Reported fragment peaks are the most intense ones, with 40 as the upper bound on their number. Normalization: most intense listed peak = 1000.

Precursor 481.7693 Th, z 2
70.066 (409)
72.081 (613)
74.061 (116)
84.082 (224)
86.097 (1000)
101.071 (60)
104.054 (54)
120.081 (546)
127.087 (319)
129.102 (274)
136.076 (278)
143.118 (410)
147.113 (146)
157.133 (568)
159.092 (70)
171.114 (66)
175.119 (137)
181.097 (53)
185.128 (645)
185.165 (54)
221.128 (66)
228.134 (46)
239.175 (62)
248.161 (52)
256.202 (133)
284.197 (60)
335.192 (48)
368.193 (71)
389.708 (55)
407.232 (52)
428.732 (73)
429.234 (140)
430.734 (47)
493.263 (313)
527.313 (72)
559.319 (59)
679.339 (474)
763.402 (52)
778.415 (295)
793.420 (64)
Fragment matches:
72.081: immonium V
74.061: immonium T
84.082: immonium K-NH3
86.097: immonium L/I
129.102: y(1)-H2O
147.113: y(1)
157.133: a(2)
159.092: immonium W
185.128: b(2)
248.161: y(2)
256.202: a(3)
284.197: b(3)
335.192: y(3)
389.708: y(7)++
493.263: y(5)
679.339: y(6)
778.415: y(7)
Call: ALVWGTSTK, secure, 99%
Mods: none | Elemental formula: C44H71N11O13 | Monoisotopic mass: 961.5233 Da | Precursor mass error: +0.8 ppm | Share of listed intensity explained: 61% | Bond coverage: 6 of 8 | Species: Homo sapiens | Precursor neutral mass: 961.524 Da

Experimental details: Sample organism: Homo sapiens. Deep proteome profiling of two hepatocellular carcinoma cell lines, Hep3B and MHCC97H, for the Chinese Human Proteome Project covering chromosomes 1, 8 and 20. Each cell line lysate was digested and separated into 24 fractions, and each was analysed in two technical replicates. Sample details: run type: fraction series; strain: MHCC97H; material: cells; health: hepatocellular carcinoma; method: Q Exactive, data-dependent LC-MS/MS; fraction: fraction 10. Tandem mass spectra were obtained by HCD.